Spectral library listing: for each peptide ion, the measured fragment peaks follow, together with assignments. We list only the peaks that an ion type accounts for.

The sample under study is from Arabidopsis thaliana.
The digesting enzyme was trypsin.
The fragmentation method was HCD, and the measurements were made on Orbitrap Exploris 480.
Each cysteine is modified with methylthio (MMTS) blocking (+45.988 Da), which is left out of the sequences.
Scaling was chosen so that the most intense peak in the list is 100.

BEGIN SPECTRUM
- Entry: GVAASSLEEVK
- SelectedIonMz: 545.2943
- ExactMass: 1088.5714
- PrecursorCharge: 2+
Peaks
1. 129.1026 : 100 a2+
2. 130.0867 : 6 y1-NH3+
3. 143.0819 : 12 AA internal
4. 147.1133 : 14 y1+
5. 157.0976 : 51 b2+
6. 173.1290 : 45 SL-CO internal
7. 183.1136 : 8 SL-H2O internal
8. 201.1239 : 22 SL internal
9. 228.1349 : 34 b3+
10. 246.1823 : 8 y2+
11. 375.2253 : 6 y3+
12. 504.2685 : 10 y4+
13. 617.3531 : 6 y5+
14. 704.3851 : 17 y6+
15. 791.4172 : 44 y7+
16. 862.4529 : 29 y8+
17. 933.4918 : 44 y9+
END SPECTRUM
ID confidence: 0.99

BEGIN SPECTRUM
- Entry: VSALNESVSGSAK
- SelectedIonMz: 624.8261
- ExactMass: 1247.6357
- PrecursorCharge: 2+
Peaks
1. 129.1027 : 100 y1-H2O+
2. 147.1132 : 18 y1+
3. 159.1133 : 15 a2+
4. 169.0977 : 35 b2-H2O+
5. 187.1080 : 18 b2+
6. 218.1506 : 30 y2+
7. 240.1353 : 43 b3-H2O+
8. 258.1470 : 25 b3+
9. 449.2369 : 27 y5+
10. 635.3376 : 33 y7+
11. 764.3837 : 27 y8+
12. 878.4245 : 71 y9+
13. 991.5083 : 15 y10+
14. 1062.5437 : 16 y11+
END SPECTRUM
ID confidence: 0.99

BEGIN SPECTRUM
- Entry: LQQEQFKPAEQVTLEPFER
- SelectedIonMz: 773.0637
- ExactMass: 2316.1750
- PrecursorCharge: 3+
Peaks
1. 120.0809 : 7 F immonium
2. 175.1194 : 17 y1+
3. 187.1444 : 9 TL-CO internal
4. 215.1395 : 8 TL internal
5. 225.1239 : 19 b2-NH3+
6. 240.0986 : 13 QE-H2O internal
7. 242.1506 : 56 b2+
8. 258.1090 : 22 QE internal
9. 276.1712 : 15 FK internal
10. 298.1404 : 12 PAE internal
11. 368.1574 : 6 QQE-H2O internal
12. 370.2094 : 13 b3+
13. 386.1682 : 18 QQE internal
14. 426.1997 : 12 PAEQ internal
15. 525.2687 : 7 PAEQV internal
16. 531.2578 : 8 y4-NH3+
17. 548.2840 : 80 y4+
18. 677.3268 : 39 y5+
19. 708.3641 : 9 y12++
20. 790.4112 : 45 y6+
21. 891.4592 : 100 y7+
22. 901.4675 : 10 y15-NH3++
23. 974.5001 : 9 y16++
24. 990.5284 : 33 y8+
25. 1029.5219 : 7 y17-H2O++
26. 1030.0168 : 20 y17-NH3++
27. 1038.5266 : 15 y17++
28. 1118.5842 : 14 y9+
29. 1247.6332 : 8 y10+
30. 1318.6648 : 6 y11+
31. 1398.7052 : 8 y12-NH3+
32. 1415.7197 : 78 y12+
END SPECTRUM
ID confidence: 0.99

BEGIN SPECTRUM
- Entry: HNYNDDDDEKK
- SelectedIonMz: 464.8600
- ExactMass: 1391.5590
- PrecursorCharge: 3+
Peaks
1. 129.1026 : 100 y1-H2O+
2. 130.0867 : 38 y1-NH3+
3. 136.0758 : 25 Y immonium
4. 147.1132 : 67 y1+
5. 193.6245 : 11 y3-H2O++
6. 231.0620 : 11 DD internal
7. 252.1099 : 61 b2+
8. 275.2087 : 22 y2+
9. 317.6569 : 10 y5++
10. 386.2413 : 14 y3-H2O+
11. 397.1630 : 26 b3-H2O+
12. 404.2517 : 13 y3+
13. 415.1736 : 39 b3+
14. 519.2795 : 23 y4+
15. 529.2170 : 14 b4+
16. 634.3077 : 25 y5+
17. 644.2434 : 21 b5+
18. 749.3307 : 21 y6+
END SPECTRUM
ID confidence: 0.99